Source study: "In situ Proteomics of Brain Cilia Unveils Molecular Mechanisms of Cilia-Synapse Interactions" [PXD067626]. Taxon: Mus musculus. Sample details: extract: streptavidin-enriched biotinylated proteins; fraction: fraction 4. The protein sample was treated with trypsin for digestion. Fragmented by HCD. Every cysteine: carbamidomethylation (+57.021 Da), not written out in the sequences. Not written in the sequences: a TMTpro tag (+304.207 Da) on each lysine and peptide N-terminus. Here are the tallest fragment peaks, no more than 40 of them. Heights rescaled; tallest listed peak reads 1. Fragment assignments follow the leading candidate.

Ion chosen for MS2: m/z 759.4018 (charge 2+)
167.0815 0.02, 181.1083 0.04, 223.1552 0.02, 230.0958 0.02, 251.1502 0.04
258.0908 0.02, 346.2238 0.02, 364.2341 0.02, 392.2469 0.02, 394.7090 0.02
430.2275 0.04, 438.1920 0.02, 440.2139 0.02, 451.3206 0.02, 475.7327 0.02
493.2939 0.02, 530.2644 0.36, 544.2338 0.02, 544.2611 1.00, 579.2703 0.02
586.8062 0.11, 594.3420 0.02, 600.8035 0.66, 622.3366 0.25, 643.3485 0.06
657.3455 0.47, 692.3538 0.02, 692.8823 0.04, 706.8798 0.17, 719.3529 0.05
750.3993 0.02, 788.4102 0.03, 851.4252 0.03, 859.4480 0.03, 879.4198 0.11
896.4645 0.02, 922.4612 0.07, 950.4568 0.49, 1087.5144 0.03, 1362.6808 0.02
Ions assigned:
ion	m/z
y8	896.4645
b1 +S	392.2469
b2 +T	493.2939
b3 +E	622.3366
b5 +PC	879.4198
b6 +A	950.4568
b7 +H	1087.5144
b7^2	544.2611
b8^2 +L	600.8035
b9^2 +L	657.3455
b10^2 +V	706.8798
a3	594.3420
a5	851.4252
a6	922.4612
parent-H2O^2	750.3993
int HL-CO	223.1552
int PC-CO	230.0958
int HL	251.1502
int PC	258.0908
int HLL	364.2341
int PCAHL	579.2703
int PCAHLL	692.3538
Candidate sequences:
1. STEPCAHLLVS, 99%
Modified residues: only the fixed ones | Elemental formula: C59[13C]7H109N15[15N]2O21S | Calculated monoisotopic mass: 1516.7880 Da | Precursor mass error: +0.7 ppm | Explained intensity: 79% | Backbone bonds with an ion: 9 of 10 | Order not fixed by the main ion series: P4-C5